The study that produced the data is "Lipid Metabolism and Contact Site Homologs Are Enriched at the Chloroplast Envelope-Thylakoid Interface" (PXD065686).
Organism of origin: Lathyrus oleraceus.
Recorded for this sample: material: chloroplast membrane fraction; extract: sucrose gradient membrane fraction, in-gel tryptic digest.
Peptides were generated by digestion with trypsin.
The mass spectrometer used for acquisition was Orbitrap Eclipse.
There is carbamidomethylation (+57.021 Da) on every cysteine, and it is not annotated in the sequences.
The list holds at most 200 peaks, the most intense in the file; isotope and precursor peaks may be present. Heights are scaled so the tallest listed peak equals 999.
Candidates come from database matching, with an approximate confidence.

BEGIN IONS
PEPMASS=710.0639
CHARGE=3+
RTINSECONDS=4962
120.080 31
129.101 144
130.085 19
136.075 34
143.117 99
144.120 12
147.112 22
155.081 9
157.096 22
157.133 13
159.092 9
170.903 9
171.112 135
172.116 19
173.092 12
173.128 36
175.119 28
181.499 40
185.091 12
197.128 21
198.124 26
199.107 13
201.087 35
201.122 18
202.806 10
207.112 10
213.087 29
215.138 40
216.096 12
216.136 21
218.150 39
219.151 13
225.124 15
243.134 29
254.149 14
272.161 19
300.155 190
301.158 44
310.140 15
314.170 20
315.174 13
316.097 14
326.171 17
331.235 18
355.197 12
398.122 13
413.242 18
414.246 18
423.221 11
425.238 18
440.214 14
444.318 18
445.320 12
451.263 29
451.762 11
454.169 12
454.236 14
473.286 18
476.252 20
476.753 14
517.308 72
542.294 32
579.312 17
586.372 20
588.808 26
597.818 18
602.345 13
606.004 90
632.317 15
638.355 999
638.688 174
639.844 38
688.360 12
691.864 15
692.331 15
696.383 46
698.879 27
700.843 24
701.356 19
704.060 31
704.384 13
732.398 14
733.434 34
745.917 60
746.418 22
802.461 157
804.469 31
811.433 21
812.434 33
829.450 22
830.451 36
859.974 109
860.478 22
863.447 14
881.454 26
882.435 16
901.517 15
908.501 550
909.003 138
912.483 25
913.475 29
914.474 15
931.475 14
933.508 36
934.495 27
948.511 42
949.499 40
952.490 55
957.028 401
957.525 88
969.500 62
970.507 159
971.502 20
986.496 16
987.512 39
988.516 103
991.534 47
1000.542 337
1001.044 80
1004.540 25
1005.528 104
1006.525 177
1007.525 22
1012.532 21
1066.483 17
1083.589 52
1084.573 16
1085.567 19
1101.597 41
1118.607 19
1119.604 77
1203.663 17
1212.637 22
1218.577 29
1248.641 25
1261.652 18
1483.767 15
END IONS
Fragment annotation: 175.12 [y1 +R] | 517.31 [y4 +LQT] | 901.52 [y7 +RLD] | 451.26 [y7 2+] | 639.84 [y10 2+ +YVD] | 696.38 [y11 2+ +L] | 745.92 [y12 2+ +V] | 802.46 [y13 2+ +I] | 859.97 [y14 2+ +D] | 908.50 [y15 2+ +P] | 606.00 [y15 3+] | 957.03 [y16 2+ +P] | 1000.54 [y17 2+ +S] | 216.14 [b2 +KS] | 157.10 [b3 2+ +P] | 638.36 [b6 +PDI] | 1261.65 [y10-NH3] | 948.51 [y16-NH3 2+] | 991.53 [y17-H2O 2+] | 198.12 [b2-H2O] | 199.11 [b2-NH3] | 704.06 [prec-H2O 3+] | 704.38 [prec-NH3 3+] | 185.09 [internal SP] | 213.09 [internal PD] | 310.14 [internal PPD] | 326.17 [internal PDI] | 423.22 [internal PPDI] | 425.24 [internal PDIV] | 136.08 [Imm-Y] | 451.76 [y7 2+ isotope] | 746.42 [y12 2+ isotope] | 860.48 [y14 2+ isotope] | 909.00 [y15 2+ isotope] | 957.53 [y16 2+ isotope] | 1001.04 [y17 2+ isotope]
Peptide call: KSPPDIVLYVDRLDLQTR
Confidence: 99%
Next best: nothing close
Modifications: none | Molecular formula: C95H158N26O29 | Precursor mass error: +0.5 ppm | Measured neutral mass: 2127.170 Da | Stretches of unproven order: Y9-D11, R12-D14, L15-T17